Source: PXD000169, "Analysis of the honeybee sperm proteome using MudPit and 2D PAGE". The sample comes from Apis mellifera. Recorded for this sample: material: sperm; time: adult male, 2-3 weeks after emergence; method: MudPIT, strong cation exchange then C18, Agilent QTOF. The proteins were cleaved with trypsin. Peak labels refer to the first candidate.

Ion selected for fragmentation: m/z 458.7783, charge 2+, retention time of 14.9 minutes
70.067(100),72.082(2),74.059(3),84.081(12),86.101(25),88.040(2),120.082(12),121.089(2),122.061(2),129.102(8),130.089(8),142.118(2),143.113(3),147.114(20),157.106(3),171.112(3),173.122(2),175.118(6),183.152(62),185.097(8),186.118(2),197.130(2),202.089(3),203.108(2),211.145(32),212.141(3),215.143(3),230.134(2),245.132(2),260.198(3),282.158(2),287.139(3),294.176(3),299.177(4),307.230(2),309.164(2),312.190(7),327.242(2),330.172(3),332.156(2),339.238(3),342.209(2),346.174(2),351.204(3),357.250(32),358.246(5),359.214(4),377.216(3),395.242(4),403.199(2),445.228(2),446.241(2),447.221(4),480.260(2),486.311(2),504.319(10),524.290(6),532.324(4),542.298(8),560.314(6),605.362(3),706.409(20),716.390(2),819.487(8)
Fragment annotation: 147.114 -> y1+ +K | 260.198 -> y2+ +I | 357.250 -> y3+ +P | 504.319 -> y4+ +F | 605.362 -> y5+ +T | 706.409 -> y6+ +T | 819.487 -> y7+ +L | 211.145 -> b2+ +PL | 312.190 -> b3+ +T | 560.314 -> b5+ +TF | 129.102 -> y1-H2O+ | 130.089 -> y1-NH3+ | 339.238 -> y3-H2O+ | 486.311 -> y4-H2O+ | 294.176 -> b3-H2O+ | 395.242 -> b4-H2O+ | 542.298 -> b5-H2O+ | 183.152 -> a2+ | 197.130 -> int. LT-H2O | 215.143 -> int. LT | 245.132 -> int. FP | 346.174 -> int. TFP | 447.221 -> int. TTFP | 70.067 -> Imm-P | 74.059 -> Imm-T | 84.081 -> Imm-K-NH3 | 120.082 -> Imm-F
Rank 1: PLTTFPIK, probability 0.99
Chemical formula: C45H73N9O11
Precursor error: -1.0 ppm
Share of listed intensity explained: 75%
Backbone bonds with an ion: 7 of 7
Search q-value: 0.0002
Organism: Apis mellifera
Measured neutral mass: 915.542 Da